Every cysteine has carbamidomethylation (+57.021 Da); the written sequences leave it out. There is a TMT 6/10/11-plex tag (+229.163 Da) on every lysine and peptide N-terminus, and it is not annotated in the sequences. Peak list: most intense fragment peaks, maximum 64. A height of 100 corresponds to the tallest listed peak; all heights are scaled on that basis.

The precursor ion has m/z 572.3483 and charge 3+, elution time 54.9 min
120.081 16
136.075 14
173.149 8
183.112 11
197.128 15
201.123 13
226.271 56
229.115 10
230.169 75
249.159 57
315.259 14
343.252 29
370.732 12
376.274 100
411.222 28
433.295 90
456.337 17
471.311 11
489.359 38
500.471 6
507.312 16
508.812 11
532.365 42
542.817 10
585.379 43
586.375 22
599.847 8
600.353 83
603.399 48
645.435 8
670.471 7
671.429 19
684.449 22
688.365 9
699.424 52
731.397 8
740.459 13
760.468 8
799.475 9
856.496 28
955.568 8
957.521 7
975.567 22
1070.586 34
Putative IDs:
#1 LIEVN(+0.98)GVDLVGK (confidence 0.99)
Theoretical neutral mass: 1714.0282 Da | Mass error: -3.0 ppm | Backbone bonds with an ion: 11 of 11 | Protein match: Partitioning defective 3 homolog (PARD3, Q8TEW0) | Protein positions: 511-522 | Measured neutral mass: 1714.023 Da | Residues the ladder does not order: none
Peak annotations: [(230.169, "cleaved tag"), (315.259, "a1"), (343.252, "b1"), (376.274, "y1"), (433.295, "y2"), (456.337, "b2"), (532.365, "y3"), (585.379, "b3"), (684.449, "b4"), (760.468, "y5"), (799.475, "b5"), (856.496, "b6"), (955.568, "b7"), (1070.586, "b8")]

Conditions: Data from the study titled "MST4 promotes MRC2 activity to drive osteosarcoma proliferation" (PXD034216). Species of origin: Homo sapiens. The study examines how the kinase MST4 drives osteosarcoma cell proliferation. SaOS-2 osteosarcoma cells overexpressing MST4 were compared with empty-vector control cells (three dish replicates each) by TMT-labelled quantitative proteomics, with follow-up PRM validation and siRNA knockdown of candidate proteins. Sample conditions: strain: SaOS-2; material: osteosarcoma cells; tmt mix: MST4 overexpression and empty vector control, three replicates each. Proteolysis: trypsin. MS instrument: Orbitrap Fusion | fragmentation: HCD.